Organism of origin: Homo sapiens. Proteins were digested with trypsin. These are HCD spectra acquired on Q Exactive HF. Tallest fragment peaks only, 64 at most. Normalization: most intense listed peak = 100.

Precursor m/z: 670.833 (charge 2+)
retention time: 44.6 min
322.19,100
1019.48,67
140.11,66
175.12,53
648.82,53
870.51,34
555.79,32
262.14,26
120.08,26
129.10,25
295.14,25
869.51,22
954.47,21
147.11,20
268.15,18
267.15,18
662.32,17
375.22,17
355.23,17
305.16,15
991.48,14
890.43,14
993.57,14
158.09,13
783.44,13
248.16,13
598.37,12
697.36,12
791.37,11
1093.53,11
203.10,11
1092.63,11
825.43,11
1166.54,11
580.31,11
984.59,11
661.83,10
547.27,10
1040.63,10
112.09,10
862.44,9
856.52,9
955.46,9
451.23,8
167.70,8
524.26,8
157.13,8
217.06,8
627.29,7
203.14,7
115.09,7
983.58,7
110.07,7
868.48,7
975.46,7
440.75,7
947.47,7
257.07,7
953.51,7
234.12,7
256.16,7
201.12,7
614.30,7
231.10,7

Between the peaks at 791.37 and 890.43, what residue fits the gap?
A residue mass of 99.07, that of valine (V), matches the observed gap of 99.06.

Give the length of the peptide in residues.
Residues: 10.

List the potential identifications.
TEREQFVEFR
Match confidence: confident, 99%

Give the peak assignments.
y1: 175.12
y2: 322.19
y3: 451.23
y5: 697.36
y6: 825.43
y7: 954.47
y8 2+: 555.79
b2: 231.10
b6: 791.37
b7: 890.43
b8: 1019.48
b9: 1166.54
y1-NH3: 158.09
y2-NH3: 305.16
y8-NH3: 1093.53
y8-NH3 2+: 547.27
a2: 203.10
a7: 862.44
a8: 991.48
parent-H2O 2+: 661.83
parent-NH3 2+: 662.32
immonium R-NH3: 112.09
immonium F: 120.08

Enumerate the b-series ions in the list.
b2, b6, b7, b8 and b9.